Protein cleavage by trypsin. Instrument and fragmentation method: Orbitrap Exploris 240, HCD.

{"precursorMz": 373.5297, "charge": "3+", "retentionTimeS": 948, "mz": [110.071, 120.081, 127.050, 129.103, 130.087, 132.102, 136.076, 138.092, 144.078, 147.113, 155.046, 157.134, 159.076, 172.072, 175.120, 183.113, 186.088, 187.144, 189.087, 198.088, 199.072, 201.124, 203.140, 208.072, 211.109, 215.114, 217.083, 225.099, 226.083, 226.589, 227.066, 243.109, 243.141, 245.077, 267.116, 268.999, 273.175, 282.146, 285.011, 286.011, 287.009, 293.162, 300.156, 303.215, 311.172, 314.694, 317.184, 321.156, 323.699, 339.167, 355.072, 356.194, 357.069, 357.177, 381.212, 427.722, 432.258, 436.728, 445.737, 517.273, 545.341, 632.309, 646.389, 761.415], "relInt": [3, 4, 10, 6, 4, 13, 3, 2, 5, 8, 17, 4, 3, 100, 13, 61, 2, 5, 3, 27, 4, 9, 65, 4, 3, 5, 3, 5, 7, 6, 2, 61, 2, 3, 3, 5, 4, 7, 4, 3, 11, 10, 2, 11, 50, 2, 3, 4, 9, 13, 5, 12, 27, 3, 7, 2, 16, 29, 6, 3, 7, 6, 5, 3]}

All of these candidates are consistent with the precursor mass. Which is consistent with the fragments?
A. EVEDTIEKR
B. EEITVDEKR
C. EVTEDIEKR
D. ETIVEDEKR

Candidate A: EVEDTIEKR.

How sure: 0.99
Assigned peaks:
y(7)-H2O^2+: 436.728
y(3): 432.258
y(1): 175.120
y(2): 303.215
a(2): 201.124
y(5)^2+: 323.699
y(4): 545.341
y(6)^2+: 381.212
y(7)^2+: 445.737
y(5): 646.389
y(4)^2+: 273.175
b(2)-H2O: 211.109
y(6): 761.415
y(5)-H2O^2+: 314.694